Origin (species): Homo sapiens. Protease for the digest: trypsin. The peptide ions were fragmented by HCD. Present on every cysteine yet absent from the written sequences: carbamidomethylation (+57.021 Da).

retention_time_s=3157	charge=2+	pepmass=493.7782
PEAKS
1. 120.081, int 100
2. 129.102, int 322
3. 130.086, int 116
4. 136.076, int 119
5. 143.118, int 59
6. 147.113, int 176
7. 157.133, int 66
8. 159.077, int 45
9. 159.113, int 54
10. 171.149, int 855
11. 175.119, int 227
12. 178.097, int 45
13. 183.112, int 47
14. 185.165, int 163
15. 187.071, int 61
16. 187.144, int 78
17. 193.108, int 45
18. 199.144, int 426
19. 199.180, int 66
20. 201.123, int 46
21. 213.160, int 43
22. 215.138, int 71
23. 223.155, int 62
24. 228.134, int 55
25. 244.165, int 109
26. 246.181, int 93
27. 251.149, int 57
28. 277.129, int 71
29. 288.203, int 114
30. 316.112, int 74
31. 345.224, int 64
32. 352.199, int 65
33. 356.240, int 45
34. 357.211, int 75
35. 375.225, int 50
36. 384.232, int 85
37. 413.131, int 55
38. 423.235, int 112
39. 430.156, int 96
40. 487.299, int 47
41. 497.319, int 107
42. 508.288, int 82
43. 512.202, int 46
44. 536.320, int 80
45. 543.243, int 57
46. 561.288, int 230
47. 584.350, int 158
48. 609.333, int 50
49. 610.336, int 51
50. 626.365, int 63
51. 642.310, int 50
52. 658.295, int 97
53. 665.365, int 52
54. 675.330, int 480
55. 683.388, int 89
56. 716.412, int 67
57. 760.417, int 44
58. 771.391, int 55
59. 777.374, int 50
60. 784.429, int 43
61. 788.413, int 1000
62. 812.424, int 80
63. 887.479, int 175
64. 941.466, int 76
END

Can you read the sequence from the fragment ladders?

The 2+ precursor ion, m/z 493.7782, has neutral mass 985.542 Da.

In the y series, reading runs from the C-terminus and begins at water plus a proton (19.018):
y1 147.113: +128.095 = K
y2 246.181: +99.068 = V
y3 375.225: +129.044 = E
y(n) 561.288: +186.063 = a gap that could be W, or A + D, or E + G
y(n) 675.330: +114.042 = N
y(n) 788.413: +113.083 = L/I
y(n) 887.479: +99.066 = V
Going from the last y ion to the whole peptide (MH+): 99.07 = V

These steps get as far as VVLN<186.063>EVK, leaving the gaps open. Leu and Ile weigh the same, so both are written L.

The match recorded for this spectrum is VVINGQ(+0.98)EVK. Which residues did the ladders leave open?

186.063: GQ(+0.98), 186.064 by calculation
The peptide's calculated mass is 985.544 Da.

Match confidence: 0.98
Fragment annotation: 147.11 -> y1 +K | 246.18 -> y2 +V | 375.23 -> y3 +E | 561.29 -> y5 +GQ(+0.98) | 675.33 -> y6 +N | 788.41 -> y7 +I | 887.48 -> y8 +V | 199.14 -> b2 +VV | 129.10 -> y1-H2O | 130.09 -> y1-NH3 | 357.21 -> y3-H2O | 771.39 -> y7-NH3 | 171.15 -> a2 | 159.08 -> GQ(+0.98)-CO internal | 185.17 -> VI-CO internal | 187.07 -> GQ(+0.98) internal | 213.16 -> VI internal | 228.13 -> IN internal | 316.11 -> GQ(+0.98)E internal | 430.16 -> NGQ(+0.98)E internal